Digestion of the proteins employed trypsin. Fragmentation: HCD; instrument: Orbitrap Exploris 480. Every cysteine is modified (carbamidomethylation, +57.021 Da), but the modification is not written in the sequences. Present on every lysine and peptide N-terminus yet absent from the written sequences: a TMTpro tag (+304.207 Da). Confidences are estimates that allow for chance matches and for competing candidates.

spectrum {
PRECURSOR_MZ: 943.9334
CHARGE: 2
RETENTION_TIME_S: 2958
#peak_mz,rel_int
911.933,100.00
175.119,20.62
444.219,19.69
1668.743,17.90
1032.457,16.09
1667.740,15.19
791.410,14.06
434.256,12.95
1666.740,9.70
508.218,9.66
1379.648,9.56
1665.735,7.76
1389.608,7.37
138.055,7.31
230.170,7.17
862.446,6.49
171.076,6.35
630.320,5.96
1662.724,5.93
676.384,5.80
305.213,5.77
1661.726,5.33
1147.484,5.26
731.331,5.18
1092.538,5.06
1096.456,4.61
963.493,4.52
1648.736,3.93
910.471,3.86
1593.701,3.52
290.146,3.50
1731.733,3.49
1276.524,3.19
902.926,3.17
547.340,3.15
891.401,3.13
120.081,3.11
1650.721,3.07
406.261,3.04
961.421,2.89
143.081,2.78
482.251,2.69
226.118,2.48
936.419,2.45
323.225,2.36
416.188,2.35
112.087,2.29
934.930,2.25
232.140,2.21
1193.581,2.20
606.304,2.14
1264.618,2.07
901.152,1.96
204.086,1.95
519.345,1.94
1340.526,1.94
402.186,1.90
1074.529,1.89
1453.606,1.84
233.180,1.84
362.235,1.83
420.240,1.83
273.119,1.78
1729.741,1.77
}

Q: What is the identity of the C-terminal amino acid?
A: It is arginine (R).

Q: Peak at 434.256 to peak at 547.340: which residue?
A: The residue mass of leucine or isoleucine (L/I) is 113.084, which matches the gap of 113.084.

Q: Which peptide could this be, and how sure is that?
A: ELEDATETADAM[Oxidation]N[Deamidated]R
Certainty: 99%
Other possibilities: none

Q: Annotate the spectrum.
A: 911.93 prec-CH4SO++ | 175.12 y1 | 444.22 y4-CH4SO | 1032.46 y10-CH4SO | 791.41 b4 | 434.26 b1 | 508.22 y4 | 1379.65 b10 | 1389.61 y13-CH4SO | 862.45 b5 | 676.38 b3 | 305.21 cleaved tag | 1147.48 y11-CH4SO | 731.33 y7-CH4SO | 1092.54 b7 | 1096.46 y10 | 963.49 b6 | 290.15 y2 | 1276.52 y12-CH4SO | 547.34 b2 | 406.26 a1 | 961.42 y9-CH4SO | 112.09 imm(R-NH3) | 934.93 prec-H2O++ | 1193.58 b8 | 1264.62 b9 | 519.35 a2 | 1340.53 y12 | 1074.53 b7-H2O | 1453.61 y13 | 273.12 y2-NH3

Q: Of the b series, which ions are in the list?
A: b1, b2, b3, b4, b5, b6, b7, b8, b9 and b10.

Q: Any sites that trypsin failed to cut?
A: No missed cleavages.